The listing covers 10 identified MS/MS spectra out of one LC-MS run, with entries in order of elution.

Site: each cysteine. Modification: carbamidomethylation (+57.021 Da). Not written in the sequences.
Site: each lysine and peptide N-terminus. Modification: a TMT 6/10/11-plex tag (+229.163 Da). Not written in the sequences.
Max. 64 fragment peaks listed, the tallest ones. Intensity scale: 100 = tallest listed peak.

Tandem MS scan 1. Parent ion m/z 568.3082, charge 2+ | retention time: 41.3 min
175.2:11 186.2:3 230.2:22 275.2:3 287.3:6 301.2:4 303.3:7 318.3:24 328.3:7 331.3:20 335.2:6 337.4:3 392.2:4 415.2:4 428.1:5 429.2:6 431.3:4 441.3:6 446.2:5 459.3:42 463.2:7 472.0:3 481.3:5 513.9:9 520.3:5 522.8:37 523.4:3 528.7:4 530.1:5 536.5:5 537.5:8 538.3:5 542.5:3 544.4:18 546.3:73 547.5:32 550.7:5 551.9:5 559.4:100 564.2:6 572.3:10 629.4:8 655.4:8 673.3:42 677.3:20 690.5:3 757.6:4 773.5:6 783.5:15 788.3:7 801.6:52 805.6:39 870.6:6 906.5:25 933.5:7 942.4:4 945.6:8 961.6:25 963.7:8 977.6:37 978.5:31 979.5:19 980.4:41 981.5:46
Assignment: TQLTQCR
How sure: 0.99
Alternative assignments: -
Bonds covered: 6 of 6
Ions assigned: 175.2 is y1, 335.2 is y2, 463.2 is y3, 564.2 is y4, 677.3 is y5, 805.6 is y6, 331.3 is b1, 459.3 is b2, 572.3 is b3, 673.3 is b4, 801.6 is b5, 961.6 is b6, 318.3 is y2-NH3, 446.2 is y3-NH3, 788.3 is y6-NH3, 441.3 is b2-H2O, 655.4 is b4-H2O, 783.5 is b5-H2O, 303.3 is a1, 431.3 is a2, 544.4 is a3, 773.5 is a5, 933.5 is a6, 559.4 is precursor-H2O 2+

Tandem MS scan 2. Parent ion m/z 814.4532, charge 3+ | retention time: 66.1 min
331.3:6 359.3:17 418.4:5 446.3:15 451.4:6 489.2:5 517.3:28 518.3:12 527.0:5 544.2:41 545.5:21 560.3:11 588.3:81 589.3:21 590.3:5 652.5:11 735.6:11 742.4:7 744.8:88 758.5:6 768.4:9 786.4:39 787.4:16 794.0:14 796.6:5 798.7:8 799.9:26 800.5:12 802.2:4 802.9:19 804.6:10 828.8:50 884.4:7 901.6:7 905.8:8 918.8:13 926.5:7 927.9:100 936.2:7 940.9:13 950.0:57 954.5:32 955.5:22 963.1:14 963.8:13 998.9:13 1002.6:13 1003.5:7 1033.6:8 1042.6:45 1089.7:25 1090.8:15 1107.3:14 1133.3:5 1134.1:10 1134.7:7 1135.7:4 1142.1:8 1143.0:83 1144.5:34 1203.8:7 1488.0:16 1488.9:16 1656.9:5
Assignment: ESAAPTPAPSTLSTKPANSR
How sure: 0.99
Alternative assignments: -
Bonds covered: 12 of 19
Ions assigned: 544.2 is y5, 901.6 is y6, 451.4 is y6 2+, 1002.6 is y7, 1089.7 is y8, 652.5 is y10 2+, 1488.0 is y12, 744.8 is y12 2+, 828.8 is y14 2+, 927.9 is y16 2+, 963.1 is y17 2+, 998.9 is y18 2+, 1042.6 is y19 2+, 359.3 is b1, 446.3 is b2, 517.3 is b3, 588.3 is b4, 786.4 is b6, 954.5 is b8, 950.0 is b15 2+, 1134.1 is b19 2+, 884.4 is y6-NH3, 735.6 is y12-H2O 2+, 918.8 is y16-H2O 2+, 768.4 is b6-H2O, 331.3 is a1, 418.4 is a2, 489.2 is a3, 560.3 is a4, 758.5 is a6, 926.5 is a8, 518.3 is b3 13C, 589.3 is b4 13C, 787.4 is b6 13C, 955.5 is b8 13C, 1003.5 is y7 13C, 1488.9 is y12 13C

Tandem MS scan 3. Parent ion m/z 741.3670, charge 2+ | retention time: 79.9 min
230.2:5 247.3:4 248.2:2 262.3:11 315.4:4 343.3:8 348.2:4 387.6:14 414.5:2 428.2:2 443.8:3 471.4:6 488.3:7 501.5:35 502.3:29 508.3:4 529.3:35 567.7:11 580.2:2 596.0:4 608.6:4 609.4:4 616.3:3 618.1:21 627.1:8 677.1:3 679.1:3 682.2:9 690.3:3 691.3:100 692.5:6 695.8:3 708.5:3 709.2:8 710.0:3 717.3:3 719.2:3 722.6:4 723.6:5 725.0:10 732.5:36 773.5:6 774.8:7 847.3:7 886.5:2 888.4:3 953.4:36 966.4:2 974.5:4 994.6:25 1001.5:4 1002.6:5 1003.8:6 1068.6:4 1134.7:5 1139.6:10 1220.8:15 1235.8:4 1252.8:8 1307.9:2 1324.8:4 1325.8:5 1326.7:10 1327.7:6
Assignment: LADSCAFPESR
How sure: 0.99
Alternative assignments: -
Bonds covered: 8 of 10
Ions assigned: 262.3 is y2, 488.3 is y4, 953.4 is y8, 1068.6 is y9, 1139.6 is y10, 343.3 is b1, 414.5 is b2, 529.3 is b3, 616.3 is b4, 847.3 is b6, 994.6 is b7, 1220.8 is b9, 1307.9 is b10, 471.4 is y4-NH3, 315.4 is a1, 501.5 is a3, 732.5 is precursor-H2O 2+

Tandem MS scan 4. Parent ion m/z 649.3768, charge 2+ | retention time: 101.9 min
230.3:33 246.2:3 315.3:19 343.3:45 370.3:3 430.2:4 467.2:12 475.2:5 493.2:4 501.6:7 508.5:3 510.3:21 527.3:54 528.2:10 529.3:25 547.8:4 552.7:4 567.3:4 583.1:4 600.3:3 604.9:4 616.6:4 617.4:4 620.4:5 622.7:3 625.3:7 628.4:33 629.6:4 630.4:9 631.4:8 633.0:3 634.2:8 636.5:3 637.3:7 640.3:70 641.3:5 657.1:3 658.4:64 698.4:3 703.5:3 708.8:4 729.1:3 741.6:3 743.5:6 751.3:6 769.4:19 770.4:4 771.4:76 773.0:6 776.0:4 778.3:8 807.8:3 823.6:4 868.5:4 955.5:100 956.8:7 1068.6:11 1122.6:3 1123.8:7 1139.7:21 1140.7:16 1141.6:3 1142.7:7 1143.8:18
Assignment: IWEIPPSAR
How sure: 0.99
Alternative assignments: -
Bonds covered: 7 of 8
Ions assigned: 246.2 is y2, 430.2 is y4, 527.3 is y5, 769.4 is y7, 955.5 is y8, 343.3 is b1, 529.3 is b2, 658.4 is b3, 771.4 is b4, 868.5 is b5, 1123.8 is b8, 510.3 is y5-NH3, 751.3 is y7-H2O, 315.3 is a1, 630.4 is a3, 743.5 is a4, 528.2 is y5 13C, 770.4 is y7 13C

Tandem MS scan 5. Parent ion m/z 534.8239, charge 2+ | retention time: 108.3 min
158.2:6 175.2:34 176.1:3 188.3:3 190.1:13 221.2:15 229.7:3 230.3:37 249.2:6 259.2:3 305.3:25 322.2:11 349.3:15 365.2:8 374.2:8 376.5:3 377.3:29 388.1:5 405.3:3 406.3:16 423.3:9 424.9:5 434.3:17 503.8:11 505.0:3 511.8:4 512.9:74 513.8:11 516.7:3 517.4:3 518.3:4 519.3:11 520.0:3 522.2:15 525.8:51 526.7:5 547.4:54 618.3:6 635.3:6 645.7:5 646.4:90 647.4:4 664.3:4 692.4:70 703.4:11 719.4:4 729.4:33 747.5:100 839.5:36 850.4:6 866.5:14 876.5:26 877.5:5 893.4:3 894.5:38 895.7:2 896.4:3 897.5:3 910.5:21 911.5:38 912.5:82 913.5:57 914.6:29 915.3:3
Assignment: FGIVTFR
How sure: 0.99
Alternative assignments: -
Bonds covered: 6 of 6
Ions assigned: 175.2 is y1, 322.2 is y2, 423.3 is y3, 522.2 is y4, 635.3 is y5, 692.4 is y6, 377.3 is b1, 434.3 is b2, 547.4 is b3, 646.4 is b4, 747.5 is b5, 894.5 is b6, 158.2 is y1-NH3, 305.3 is y2-NH3, 405.3 is y3-H2O, 729.4 is b5-H2O, 876.5 is b6-H2O, 349.3 is a1, 519.3 is a3, 406.3 is a2 or y3-NH3, 525.8 is precursor-H2O 2+, 647.4 is b4 13C, 877.5 is b6-H2O 13C, 895.7 is b6 13C

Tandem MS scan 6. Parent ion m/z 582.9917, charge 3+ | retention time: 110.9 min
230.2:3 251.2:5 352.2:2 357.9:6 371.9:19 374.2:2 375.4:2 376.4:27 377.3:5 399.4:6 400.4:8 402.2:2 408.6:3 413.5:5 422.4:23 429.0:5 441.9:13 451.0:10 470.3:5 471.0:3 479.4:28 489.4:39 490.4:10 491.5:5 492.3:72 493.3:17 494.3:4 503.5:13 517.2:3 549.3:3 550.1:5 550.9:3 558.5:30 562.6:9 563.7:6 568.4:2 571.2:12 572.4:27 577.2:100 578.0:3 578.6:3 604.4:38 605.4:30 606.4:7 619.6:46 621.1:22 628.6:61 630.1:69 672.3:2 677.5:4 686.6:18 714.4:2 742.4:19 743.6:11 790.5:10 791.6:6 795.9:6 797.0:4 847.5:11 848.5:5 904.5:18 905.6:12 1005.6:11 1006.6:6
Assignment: FDLHTGGWDLK
How sure: 0.99
Alternative assignments: -
Bonds covered: 8 of 10
Ions assigned: 376.4 is y1, 489.4 is y2, 604.4 is y3, 790.5 is y4, 847.5 is y5, 904.5 is y6, 1005.6 is y7, 503.5 is y7 2+, 628.6 is y9 2+, 492.3 is b2, 742.4 is b4, 371.9 is b4 2+, 422.4 is b5 2+, 451.0 is b6 2+, 479.4 is b7 2+, 630.1 is b9 2+, 686.6 is b10 2+, 619.6 is y9-H2O 2+, 441.9 is b6-H2O 2+, 470.3 is b7-H2O 2+, 621.1 is b9-H2O 2+, 577.2 is precursor-H2O 3+, 490.4 is y2 13C, 493.3 is b2 13C, 791.6 is y4 13C, 848.5 is y5 13C, 905.6 is y6 13C, 1006.6 is y7 13C

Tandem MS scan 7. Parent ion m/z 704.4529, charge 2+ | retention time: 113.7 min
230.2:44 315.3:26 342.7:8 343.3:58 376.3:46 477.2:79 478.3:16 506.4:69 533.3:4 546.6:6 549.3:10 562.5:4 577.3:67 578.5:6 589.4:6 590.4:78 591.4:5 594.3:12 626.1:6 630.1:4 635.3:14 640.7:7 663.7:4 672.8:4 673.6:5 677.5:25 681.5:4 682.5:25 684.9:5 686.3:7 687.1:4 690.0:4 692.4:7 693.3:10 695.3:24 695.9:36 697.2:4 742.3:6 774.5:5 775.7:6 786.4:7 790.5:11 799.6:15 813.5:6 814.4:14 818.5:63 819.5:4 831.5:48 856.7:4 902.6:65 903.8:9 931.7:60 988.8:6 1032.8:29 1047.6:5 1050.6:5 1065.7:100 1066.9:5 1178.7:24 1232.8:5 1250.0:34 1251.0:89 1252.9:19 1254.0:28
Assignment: LYAQLLTK
How sure: 0.99
Alternative assignments: -
Bonds covered: 6 of 7
Ions assigned: 376.3 is y1, 477.2 is y2, 590.4 is y3, 831.5 is y5, 902.6 is y6, 1065.7 is y7, 533.3 is y7 2+, 343.3 is b1, 506.4 is b2, 577.3 is b3, 818.5 is b5, 931.7 is b6, 1032.8 is b7, 813.5 is y5-H2O, 814.4 is y5-NH3, 1047.6 is y7-H2O, 315.3 is a1, 549.3 is a3, 677.5 is a4, 790.5 is a5, 695.9 is precursor-H2O 2+, 578.5 is b3 13C, 591.4 is y3 13C, 819.5 is b5 13C, 1066.9 is y7 13C

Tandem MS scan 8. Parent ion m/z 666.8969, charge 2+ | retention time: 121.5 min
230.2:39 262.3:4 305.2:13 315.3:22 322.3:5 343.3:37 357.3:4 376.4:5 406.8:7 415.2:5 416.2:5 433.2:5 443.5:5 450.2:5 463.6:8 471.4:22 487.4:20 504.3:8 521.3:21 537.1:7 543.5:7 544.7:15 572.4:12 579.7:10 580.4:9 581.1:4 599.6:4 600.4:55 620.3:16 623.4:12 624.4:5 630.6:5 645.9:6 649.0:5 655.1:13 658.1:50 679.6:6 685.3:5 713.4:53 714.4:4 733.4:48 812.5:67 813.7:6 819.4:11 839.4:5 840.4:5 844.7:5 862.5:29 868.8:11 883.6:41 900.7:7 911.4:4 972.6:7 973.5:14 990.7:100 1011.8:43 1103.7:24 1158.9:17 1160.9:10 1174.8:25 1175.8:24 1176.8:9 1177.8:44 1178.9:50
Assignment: IQELVAQFR
How sure: 0.99
Alternative assignments: -
Bonds covered: 8 of 8
Ions assigned: 322.3 is y2, 450.2 is y3, 521.3 is y4, 620.3 is y5, 733.4 is y6, 862.5 is y7, 990.7 is y8, 343.3 is b1, 471.4 is b2, 600.4 is b3, 713.4 is b4, 812.5 is b5, 883.6 is b6, 1011.8 is b7, 1158.9 is b8, 305.2 is y2-NH3, 433.2 is y3-NH3, 504.3 is y4-NH3, 844.7 is y7-H2O, 972.6 is y8-H2O, 973.5 is y8-NH3, 315.3 is a1, 443.5 is a2, 572.4 is a3, 658.1 is precursor-H2O 2+, 714.4 is b4 13C

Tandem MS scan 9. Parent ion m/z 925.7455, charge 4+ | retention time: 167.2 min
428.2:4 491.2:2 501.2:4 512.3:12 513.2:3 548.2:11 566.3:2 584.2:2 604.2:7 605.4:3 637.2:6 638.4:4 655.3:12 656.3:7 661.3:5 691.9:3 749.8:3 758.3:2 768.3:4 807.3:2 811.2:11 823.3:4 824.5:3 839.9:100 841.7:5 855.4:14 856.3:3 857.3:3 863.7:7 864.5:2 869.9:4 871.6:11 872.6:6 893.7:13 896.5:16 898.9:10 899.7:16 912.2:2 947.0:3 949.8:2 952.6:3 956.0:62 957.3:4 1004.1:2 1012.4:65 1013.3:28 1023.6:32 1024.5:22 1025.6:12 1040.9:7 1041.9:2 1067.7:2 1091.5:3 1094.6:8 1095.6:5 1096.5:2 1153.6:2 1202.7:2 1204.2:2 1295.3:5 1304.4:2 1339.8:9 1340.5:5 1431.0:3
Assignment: FNIGPIGPSAQADLDAILGPQTSLAPAPAADAPASR
How sure: 0.90
Alternative assignments: -
Bonds covered: 9 of 35
Ions assigned: 501.2 is y5, 855.4 is y9, 428.2 is y9 2+, 1023.6 is y11, 512.3 is y11 2+, 811.2 is y17 2+, 839.9 is y18 2+, 952.6 is y20 2+, 491.2 is b2, 871.6 is b6, 898.9 is b16 2+, 956.0 is b17 2+, 1012.4 is b18 2+, 856.3 is y9 13C, 872.6 is b6 13C, 1024.5 is y11 13C

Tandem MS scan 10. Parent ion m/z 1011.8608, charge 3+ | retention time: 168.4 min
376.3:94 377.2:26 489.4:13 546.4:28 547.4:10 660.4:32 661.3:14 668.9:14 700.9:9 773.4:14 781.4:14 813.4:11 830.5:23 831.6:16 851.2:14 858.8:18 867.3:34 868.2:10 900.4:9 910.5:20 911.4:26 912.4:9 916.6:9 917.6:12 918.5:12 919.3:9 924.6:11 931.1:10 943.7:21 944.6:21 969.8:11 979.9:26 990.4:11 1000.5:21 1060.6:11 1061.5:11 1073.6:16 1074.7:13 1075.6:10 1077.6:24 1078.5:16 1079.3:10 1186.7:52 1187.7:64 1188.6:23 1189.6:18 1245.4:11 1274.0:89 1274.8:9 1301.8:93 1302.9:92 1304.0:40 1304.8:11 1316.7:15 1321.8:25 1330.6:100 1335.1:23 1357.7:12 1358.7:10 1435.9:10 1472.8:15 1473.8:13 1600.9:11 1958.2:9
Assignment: GYAFLEYLDPSLTDAACSGLNGIK
How sure: 0.99
Alternative assignments: -
Bonds covered: 14 of 23
Ions assigned: 376.3 is y1, 489.4 is y2, 546.4 is y3, 660.4 is y4, 830.5 is y6, 917.6 is y7, 1077.6 is y8, 1435.9 is y12, 867.3 is y15 2+, 924.6 is y16 2+, 781.4 is b5, 910.5 is b6, 1073.6 is b7, 1186.7 is b8, 1301.8 is b9, 943.7 is b15 2+, 1187.7 is b20 2+, 1060.6 is y8-NH3, 1316.7 is y11-H2O, 377.2 is y1 13C, 547.4 is y3 13C, 661.3 is y4 13C, 1074.7 is b7 13C, 1078.5 is y8 13C, 1302.9 is b9 13C

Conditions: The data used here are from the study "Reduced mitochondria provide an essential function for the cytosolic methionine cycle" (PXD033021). The sample derives from Paratrimastix pyriformis. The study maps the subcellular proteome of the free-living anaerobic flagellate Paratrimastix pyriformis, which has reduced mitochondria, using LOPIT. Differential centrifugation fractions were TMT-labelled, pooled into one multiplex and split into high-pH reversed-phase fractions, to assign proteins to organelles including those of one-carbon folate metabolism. Sample details: material: cells; tmt channels: differential centrifugation subcellular fractions (LOPIT). The protease here was trypsin. MS instrument: Orbitrap Fusion | fragmentation: CID. Expect fragment mass errors of up to 0.5 m/z.